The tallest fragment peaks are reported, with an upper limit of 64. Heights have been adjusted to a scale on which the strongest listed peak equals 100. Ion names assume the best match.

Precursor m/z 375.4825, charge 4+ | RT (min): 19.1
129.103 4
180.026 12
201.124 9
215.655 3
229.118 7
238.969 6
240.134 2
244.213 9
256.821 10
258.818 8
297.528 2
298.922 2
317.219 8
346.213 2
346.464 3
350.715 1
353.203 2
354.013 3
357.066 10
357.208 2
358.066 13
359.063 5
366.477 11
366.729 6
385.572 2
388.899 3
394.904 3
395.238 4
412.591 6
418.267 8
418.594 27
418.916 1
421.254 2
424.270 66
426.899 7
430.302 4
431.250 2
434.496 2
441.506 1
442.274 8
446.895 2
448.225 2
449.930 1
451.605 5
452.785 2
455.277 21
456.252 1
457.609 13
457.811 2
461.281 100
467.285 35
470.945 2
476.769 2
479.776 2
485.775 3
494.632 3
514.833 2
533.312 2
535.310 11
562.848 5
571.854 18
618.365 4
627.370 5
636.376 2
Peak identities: 317.22 -> y3+, 430.30 -> y4+, 215.66 -> y4++, 457.81 -> y8++, 514.83 -> y9++, 571.85 -> y10++, 424.27 -> y11+++, 467.29 -> y12+++, 350.72 -> y12++++, 229.12 -> b2+, 535.31 -> b9++, 394.90 -> b10+++, 451.61 -> b12+++, 129.10 -> y1-H2O+, 562.85 -> y10-H2O++, 201.12 -> a2+, 395.24 -> b10+++ M+1
Leading candidate: VEKNNSRIKLGLK - 50%; or VEKNNSRIKLGIK - 50%
The I/L forms fit the peaks equally well.

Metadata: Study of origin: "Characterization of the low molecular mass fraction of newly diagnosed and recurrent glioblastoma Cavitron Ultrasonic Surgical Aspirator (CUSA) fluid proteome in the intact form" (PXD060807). The specimen is from Homo sapiens. The sample: material: CUSA fluid from tumor core; clinical group: newly diagnosed glioblastoma; extract: <10 kDa filtrate, intact peptides (FASP); pooling: pooled across patients. A protease was not used on the sample before the peptides were measured. Measurements were performed with LTQ Orbitrap Elite as the instrument.